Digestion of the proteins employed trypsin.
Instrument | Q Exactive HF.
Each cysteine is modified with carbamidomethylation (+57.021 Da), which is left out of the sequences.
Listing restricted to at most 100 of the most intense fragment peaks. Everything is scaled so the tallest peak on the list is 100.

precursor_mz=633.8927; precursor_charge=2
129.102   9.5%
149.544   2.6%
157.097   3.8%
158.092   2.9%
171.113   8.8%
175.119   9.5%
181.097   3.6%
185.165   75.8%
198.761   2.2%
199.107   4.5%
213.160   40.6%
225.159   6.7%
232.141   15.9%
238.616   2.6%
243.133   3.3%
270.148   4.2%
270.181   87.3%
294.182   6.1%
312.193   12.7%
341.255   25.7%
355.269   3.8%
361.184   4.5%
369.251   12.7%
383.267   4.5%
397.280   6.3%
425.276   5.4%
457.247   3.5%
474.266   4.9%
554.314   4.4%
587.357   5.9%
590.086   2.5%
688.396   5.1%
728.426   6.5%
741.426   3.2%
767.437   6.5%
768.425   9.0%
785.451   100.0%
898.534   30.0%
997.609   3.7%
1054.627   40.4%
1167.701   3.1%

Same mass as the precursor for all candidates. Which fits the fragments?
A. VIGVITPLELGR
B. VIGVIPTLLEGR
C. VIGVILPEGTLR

Option B, VIGVIPTLLEGR. Count of matched b and y ions: 12 for A, 14 for B and 9 for C.

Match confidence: confident, 99%
Peak annotations: 129.102 [int GV-CO], 157.097 [int GV], 158.092 [y(1)-NH3], 171.113 [int IG], 175.119 [y(1)], 181.097 [int PT-H2O], 185.165 [a(2)], 199.107 [int PT], 213.160 [b(2)], 232.141 [y(2)], 243.133 [int LE], 270.181 [b(3)], 294.182 [int IPT-H2O], 312.193 [int IPT], 341.255 [a(4)], 361.184 [y(3)], 369.251 [b(4)], 383.267 [int IGVI], 425.276 [int IPTL], 457.247 [y(4)-NH3], 474.266 [y(4)], 554.314 [int PTLLE], 587.357 [y(5)], 688.396 [y(6)], 767.437 [y(7)-H2O], 768.425 [y(7)-NH3], 785.451 [y(7)], 898.534 [y(8)], 997.609 [y(9)], 1054.627 [y(10)], 1167.701 [y(11)]